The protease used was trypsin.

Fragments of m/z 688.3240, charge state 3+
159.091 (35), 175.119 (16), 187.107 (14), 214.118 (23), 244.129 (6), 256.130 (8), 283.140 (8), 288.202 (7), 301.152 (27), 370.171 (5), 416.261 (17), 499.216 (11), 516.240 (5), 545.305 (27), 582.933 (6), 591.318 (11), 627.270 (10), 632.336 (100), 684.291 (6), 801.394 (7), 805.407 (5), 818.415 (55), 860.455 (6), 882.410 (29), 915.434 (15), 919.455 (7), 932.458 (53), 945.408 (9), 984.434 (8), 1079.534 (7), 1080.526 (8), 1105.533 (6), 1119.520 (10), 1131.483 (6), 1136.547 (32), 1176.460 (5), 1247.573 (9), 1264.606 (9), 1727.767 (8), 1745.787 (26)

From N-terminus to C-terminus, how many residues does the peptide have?
A total of 19 residues.

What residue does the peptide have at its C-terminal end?
It is arginine (R).

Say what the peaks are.
175.119 = y1 | 288.202 = y2 | 416.261 = y3 | 545.305 = y4 | 632.336 = y5 | 818.415 = y6 | 932.458 = y7 | 1079.534 = y8 | 1136.547 = y9 | 1264.606 = y10 | 214.118 = b3 | 301.152 = b4 | 984.434 = b11 | 801.394 = y6-NH3 | 915.434 = y7-NH3 | 1119.520 = y9-NH3 | 1247.573 = y10-NH3 | 1745.787 = y15-NH3 | 283.140 = b4-H2O | 187.107 = VS internal | 244.129 = GVS internal | 256.130 = PGT internal | 370.171 = PGTN internal | 499.216 = PGTNE internal | 627.270 = PGTNEQ internal | 159.091 = immonium W

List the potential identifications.
GGVSPGTNEQGFNWSEQLR
Confidence in the match: 0.99
Looks chimeric with: DGVWNDVPM[+15.9949]VTK (2+, m/z 688.83): 591.318 = y5 | 805.407 = y7 | 919.455 = y8 | 1105.533 = y9